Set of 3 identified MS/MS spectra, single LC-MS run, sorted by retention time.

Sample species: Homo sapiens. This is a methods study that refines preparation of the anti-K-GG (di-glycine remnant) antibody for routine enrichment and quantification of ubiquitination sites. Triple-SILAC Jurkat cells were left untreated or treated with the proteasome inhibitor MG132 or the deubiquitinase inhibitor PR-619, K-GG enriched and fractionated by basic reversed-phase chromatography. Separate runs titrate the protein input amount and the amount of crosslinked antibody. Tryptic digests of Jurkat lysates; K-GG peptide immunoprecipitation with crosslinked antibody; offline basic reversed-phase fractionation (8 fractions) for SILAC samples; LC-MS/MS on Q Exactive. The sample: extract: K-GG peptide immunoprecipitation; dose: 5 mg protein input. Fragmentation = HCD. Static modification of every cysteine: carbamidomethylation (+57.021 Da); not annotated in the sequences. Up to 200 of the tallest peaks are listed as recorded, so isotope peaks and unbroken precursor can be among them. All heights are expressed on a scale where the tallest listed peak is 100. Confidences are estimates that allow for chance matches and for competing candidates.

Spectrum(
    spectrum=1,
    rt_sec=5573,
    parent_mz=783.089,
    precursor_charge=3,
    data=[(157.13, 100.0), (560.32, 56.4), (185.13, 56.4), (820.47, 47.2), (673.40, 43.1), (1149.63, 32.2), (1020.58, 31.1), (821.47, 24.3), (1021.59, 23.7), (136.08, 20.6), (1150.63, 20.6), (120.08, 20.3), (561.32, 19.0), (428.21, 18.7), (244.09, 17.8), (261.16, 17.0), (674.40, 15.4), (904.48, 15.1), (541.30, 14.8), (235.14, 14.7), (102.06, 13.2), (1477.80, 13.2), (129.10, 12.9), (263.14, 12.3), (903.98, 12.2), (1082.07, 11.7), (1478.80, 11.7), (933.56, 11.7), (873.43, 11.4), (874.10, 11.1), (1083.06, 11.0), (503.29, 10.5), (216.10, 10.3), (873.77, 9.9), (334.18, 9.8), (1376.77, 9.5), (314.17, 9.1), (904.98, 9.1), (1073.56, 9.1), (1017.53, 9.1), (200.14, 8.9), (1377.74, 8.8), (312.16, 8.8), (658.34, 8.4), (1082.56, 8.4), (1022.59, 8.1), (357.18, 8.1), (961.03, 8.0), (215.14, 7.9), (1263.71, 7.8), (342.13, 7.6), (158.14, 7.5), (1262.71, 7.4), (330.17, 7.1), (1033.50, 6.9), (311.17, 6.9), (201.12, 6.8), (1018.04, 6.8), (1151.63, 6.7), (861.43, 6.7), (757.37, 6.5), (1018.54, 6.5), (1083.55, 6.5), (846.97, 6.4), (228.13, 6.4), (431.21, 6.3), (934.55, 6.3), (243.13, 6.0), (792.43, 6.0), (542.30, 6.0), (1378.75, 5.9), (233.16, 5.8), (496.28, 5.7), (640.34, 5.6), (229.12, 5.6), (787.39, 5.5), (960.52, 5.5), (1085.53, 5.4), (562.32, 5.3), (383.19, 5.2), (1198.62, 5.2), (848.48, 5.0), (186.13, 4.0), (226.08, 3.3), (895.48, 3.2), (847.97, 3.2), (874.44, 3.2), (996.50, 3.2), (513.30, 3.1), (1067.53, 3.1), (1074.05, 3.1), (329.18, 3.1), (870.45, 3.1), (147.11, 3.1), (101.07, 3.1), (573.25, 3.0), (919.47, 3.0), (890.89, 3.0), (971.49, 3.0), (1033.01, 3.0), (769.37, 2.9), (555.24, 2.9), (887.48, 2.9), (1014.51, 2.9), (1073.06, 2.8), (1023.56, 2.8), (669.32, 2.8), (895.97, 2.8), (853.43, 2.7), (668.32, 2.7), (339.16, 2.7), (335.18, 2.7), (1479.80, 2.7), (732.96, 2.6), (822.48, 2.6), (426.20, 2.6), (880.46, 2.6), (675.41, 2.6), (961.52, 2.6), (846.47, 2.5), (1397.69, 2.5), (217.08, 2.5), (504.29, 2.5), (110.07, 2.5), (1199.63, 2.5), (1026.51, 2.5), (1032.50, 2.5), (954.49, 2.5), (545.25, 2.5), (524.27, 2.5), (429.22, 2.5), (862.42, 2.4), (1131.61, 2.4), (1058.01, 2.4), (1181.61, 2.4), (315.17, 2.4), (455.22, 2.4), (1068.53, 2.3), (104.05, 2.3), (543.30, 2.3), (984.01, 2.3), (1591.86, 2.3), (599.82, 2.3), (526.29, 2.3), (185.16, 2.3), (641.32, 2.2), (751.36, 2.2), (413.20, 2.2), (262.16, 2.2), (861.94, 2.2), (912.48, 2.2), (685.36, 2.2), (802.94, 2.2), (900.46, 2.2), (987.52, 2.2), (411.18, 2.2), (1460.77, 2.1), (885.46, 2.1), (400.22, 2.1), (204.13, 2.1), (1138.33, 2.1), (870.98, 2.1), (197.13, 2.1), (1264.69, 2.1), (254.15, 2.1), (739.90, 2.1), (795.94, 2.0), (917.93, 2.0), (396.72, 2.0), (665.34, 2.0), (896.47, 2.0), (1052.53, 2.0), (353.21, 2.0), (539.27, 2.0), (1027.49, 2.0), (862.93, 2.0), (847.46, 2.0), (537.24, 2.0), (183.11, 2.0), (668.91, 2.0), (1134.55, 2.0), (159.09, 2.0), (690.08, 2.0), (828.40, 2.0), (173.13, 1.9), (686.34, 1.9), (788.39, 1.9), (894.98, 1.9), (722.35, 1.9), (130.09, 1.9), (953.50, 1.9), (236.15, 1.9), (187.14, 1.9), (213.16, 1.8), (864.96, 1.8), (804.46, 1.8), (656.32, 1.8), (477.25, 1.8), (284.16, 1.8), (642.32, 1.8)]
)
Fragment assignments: 933.56: y(8) | 1020.58: y(9) | 1149.63: y(10) | 1262.71: y(11) | 1376.77: y(12) | 1477.80: y(13) | 795.94: y(14)++ | 846.47: y(15)++ | 903.98: y(16)++ | 960.52: y(17)++ | 1017.53: y(18)++ | 1082.07: y(19)++ | 185.13: b(2) | 314.17: b(3) | 428.21: b(4) | 541.30: b(5) | 656.32: b(6) | 757.37: b(7) | 870.45: b(8) | 971.49: b(9) | 1085.53: b(10) | 1198.62: b(11) | 1131.61: y(10)-H2O | 1460.77: y(13)-NH3 | 894.98: y(16)-H2O++ | 895.48: y(16)-NH3++ | 1073.06: y(19)-H2O++ | 1073.56: y(19)-NH3++ | 411.18: b(4)-NH3 | 524.27: b(5)-NH3 | 853.43: b(8)-NH3 | 953.50: b(9)-H2O | 954.49: b(9)-NH3 | 1067.53: b(10)-H2O | 1181.61: b(11)-NH3 | 1397.69: b(13)-NH3 | 157.13: a(2) | 311.17: LTN-H2O internal | 329.18: LTN internal | 339.16: IEN-H2O internal | 357.18: IEN internal | 102.06: imm E | 120.08: imm F | 158.14: a(2) isotope | 186.13: b(2) isotope | 315.17: b(3) isotope | 429.22: b(4) isotope | 542.30: b(5) isotope | 904.48: y(16)++ isotope | 904.98: y(16)++ 2nd isotope | 961.03: y(17)++ isotope | 961.52: y(17)++ 2nd isotope | 1018.04: y(18)++ isotope | 1018.54: y(18)++ 2nd isotope | 1021.59: y(9) isotope | 1022.59: y(9) 2nd isotope | 1068.53: b(10)-H2O isotope | 1150.63: y(10) isotope | 1151.63: y(10) 2nd isotope | 1199.63: b(11) isotope | 1263.71: y(11) isotope | 1478.80: y(13) isotope | 1479.80: y(13) 2nd isotope
First choice: AIENIDTLTNLESLFLGKN[+0.9840]KI (very likely)
Mods: deamidation on N19
Bond coverage: 12 of 20
Protein match: Protein phosphatase 1 regulatory subunit 7 (PPP1R7, Q15435)

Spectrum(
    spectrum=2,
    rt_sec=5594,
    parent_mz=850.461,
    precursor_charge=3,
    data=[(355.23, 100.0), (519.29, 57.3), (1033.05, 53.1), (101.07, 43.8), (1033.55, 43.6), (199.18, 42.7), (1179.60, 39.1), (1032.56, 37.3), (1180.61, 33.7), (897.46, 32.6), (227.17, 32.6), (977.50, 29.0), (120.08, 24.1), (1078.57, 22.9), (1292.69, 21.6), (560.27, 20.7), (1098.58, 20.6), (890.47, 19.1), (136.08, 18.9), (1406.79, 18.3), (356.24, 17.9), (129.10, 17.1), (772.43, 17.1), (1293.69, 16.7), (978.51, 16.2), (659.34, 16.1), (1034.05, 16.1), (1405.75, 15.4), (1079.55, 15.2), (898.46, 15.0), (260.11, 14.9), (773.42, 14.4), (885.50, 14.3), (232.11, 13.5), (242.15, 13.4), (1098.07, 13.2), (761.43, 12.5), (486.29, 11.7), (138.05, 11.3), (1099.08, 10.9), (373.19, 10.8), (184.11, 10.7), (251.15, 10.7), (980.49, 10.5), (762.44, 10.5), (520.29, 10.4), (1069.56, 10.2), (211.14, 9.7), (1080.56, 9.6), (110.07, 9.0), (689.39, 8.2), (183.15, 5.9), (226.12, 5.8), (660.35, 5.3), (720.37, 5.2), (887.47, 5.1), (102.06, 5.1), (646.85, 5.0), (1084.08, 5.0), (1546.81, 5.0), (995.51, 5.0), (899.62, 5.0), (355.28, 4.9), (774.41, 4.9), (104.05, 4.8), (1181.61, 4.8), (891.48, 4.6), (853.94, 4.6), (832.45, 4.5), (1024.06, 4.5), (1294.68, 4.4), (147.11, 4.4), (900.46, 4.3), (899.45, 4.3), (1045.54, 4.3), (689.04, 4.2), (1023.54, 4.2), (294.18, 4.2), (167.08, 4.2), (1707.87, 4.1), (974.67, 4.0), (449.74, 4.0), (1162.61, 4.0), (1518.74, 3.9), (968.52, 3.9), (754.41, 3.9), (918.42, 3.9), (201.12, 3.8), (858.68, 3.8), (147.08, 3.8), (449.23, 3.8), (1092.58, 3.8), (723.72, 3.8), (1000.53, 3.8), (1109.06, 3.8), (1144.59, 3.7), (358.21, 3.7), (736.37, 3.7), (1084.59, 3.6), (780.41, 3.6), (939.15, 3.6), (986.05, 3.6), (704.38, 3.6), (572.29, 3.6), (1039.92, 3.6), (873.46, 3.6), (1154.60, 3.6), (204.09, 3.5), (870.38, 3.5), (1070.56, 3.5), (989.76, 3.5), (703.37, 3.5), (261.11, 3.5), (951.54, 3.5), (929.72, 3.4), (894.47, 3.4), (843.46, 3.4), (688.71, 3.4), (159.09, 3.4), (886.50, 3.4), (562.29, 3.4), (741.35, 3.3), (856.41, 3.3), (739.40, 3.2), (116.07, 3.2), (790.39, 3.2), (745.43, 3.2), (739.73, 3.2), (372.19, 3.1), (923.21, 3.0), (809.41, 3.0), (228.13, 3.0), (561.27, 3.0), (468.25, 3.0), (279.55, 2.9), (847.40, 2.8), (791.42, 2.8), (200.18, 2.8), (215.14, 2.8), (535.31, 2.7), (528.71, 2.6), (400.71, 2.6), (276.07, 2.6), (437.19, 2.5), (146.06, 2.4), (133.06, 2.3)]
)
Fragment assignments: 977.50: y(8) | 1078.57: y(9) | 1179.60: y(10) | 1292.69: y(11) | 646.85: y(11)++ | 1405.75: y(12) | 853.94: y(15)++ | 1032.56: y(18)++ | 1098.07: y(19)++ | 227.17: b(2) | 355.23: b(3) | 843.46: b(7) | 1045.54: b(9) | 1144.59: b(10) | 873.46: y(7)-NH3 | 1162.61: y(10)-NH3 | 1023.54: y(18)-H2O++ | 1024.06: y(18)-NH3++ | 468.25: b(4)-H2O | 199.18: a(2) | 358.21: PLF internal | 373.19: LQM internal | 101.07: imm Q | 102.06: imm E | 104.05: imm M | 120.08: imm F | 200.18: a(2) isotope | 356.24: b(3) isotope | 978.51: y(8) isotope | 1033.05: y(18)++ isotope | 1033.55: y(18)++ 2nd isotope | 1034.05: y(18)++ 3rd isotope | 1180.61: y(10) isotope | 1181.61: y(10) 2nd isotope | 1293.69: y(11) isotope
First choice: LLQMPLFSDVLLTTSEKPQ[+0.9840]FKI (very likely)
Mods: deamidation on Q19
Bond coverage: 10 of 21
Protein match: PX domain-containing protein kinase-like protein (PXK, Q7Z7A4)

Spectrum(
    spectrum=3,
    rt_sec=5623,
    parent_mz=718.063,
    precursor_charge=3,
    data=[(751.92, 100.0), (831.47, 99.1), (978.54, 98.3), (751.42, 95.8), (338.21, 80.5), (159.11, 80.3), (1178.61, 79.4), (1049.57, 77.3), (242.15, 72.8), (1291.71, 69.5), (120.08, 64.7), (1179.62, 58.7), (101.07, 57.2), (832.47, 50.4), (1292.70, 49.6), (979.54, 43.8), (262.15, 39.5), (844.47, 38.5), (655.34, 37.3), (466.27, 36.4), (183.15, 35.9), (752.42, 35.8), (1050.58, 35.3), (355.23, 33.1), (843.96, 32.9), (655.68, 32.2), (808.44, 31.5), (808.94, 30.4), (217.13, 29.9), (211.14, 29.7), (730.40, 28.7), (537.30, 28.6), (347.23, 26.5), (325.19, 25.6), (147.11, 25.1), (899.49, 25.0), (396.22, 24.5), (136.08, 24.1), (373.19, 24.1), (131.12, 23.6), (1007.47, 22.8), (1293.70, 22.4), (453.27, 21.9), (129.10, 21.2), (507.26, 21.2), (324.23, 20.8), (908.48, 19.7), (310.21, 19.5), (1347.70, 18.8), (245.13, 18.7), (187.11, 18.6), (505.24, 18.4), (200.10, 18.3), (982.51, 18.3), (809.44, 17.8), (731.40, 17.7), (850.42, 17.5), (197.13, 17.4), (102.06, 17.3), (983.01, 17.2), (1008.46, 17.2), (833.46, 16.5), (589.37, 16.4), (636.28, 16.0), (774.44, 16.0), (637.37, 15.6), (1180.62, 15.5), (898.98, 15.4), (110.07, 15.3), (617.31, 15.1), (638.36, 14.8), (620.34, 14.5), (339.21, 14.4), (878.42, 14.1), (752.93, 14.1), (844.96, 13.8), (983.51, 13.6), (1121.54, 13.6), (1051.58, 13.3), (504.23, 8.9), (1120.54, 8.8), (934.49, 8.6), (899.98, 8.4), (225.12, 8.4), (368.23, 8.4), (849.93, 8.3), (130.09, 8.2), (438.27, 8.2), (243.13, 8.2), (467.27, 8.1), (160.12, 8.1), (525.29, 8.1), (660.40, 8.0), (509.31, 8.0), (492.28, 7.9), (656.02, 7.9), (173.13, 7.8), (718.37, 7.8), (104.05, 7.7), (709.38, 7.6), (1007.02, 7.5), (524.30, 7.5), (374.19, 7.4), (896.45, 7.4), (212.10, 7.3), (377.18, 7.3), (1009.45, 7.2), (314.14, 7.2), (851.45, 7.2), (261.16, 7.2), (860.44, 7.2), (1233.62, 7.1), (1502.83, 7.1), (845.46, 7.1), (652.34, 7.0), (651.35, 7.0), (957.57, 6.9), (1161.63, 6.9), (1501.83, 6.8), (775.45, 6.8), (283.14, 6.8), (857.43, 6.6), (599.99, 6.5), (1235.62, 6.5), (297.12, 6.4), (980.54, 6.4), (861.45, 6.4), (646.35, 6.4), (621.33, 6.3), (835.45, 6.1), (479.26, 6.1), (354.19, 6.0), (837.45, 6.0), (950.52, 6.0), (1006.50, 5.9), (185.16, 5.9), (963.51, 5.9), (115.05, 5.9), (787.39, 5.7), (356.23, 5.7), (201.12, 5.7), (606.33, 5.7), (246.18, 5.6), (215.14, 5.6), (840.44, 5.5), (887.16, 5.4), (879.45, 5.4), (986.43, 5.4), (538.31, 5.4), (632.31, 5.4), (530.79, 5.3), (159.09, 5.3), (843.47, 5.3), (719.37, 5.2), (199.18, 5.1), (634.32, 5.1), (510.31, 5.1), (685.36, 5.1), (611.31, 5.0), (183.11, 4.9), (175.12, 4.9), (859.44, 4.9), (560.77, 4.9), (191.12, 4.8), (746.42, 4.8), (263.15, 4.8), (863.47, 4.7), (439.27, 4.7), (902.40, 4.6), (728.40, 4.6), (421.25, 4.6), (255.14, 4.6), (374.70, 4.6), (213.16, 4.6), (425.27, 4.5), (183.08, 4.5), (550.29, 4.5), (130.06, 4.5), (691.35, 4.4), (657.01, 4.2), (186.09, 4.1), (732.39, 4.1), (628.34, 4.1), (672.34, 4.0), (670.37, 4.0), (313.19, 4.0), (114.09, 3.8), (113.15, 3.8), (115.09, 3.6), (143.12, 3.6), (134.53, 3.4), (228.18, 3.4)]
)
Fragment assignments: 261.16: y(2) | 589.37: y(5) | 660.40: y(6) | 774.44: y(7) | 831.47: y(8) | 978.54: y(9) | 1049.57: y(10) | 525.29: y(10)++ | 1178.61: y(11) | 1291.71: y(12) | 646.35: y(12)++ | 1501.83: y(14) | 751.42: y(14)++ | 808.44: y(15)++ | 843.96: y(16)++ | 225.12: b(2) | 338.21: b(3) | 466.27: b(4) | 537.30: b(5) | 651.35: b(6) | 115.05: y(1)-H2O | 835.45: y(16)-NH3++ | 898.98: y(17)-H2O++ | 899.49: y(17)-NH3++ | 634.32: b(6)-NH3 | 730.40: b(7)-H2O | 843.47: b(8)-H2O | 844.47: b(8)-NH3 | 837.45: b(16)-H2O++ | 197.13: a(2) | 310.21: a(3) | 438.27: a(4) | 509.31: a(5) | 173.13: TV-CO internal | 183.11: TV-H2O internal | 183.15: PI-CO internal | 186.09: AN internal | 200.10: QA internal | 201.12: TV internal | 211.14: PI internal | 212.10: NP internal | 215.14: LE-CO internal | 242.15: LQ internal | 243.13: LE internal | 283.14: ANP internal | 313.19: LQA internal | 314.14: QAN internal | 324.23: PIL internal | 325.19: NPI internal | 355.23: LLQ internal | 396.22: ANPI internal | 453.27: PILE internal | 101.07: imm Q | 102.06: imm E | 120.08: imm F | 339.21: b(3) isotope | 356.23: LLQ internal isotope | 439.27: a(4) isotope | 467.27: b(4) isotope | 510.31: a(5) isotope | 538.31: b(5) isotope | 731.40: b(7)-H2O isotope | 751.92: y(14)++ isotope | 752.42: y(14)++ 2nd isotope | 752.93: y(14)++ 3rd isotope | 775.45: y(7) isotope | 808.94: y(15)++ isotope | 809.44: y(15)++ 2nd isotope | 832.47: y(8) isotope | 845.46: b(8)-NH3 isotope | 899.98: y(17)-NH3++ isotope | 979.54: y(9) isotope | 980.54: y(9) 2nd isotope | 1050.58: y(10) isotope | 1051.58: y(10) 2nd isotope | 1179.62: y(11) isotope | 1180.62: y(11) 2nd isotope | 1292.70: y(12) isotope | 1293.70: y(12) 2nd isotope | 1502.83: y(14) isotope
First choice: [-17.0265]-QLLQANPILEAFGNAKTVKN (near certain)
Mods: cyclisation to pyroglutamate on the N-terminus
Bond coverage: 14 of 19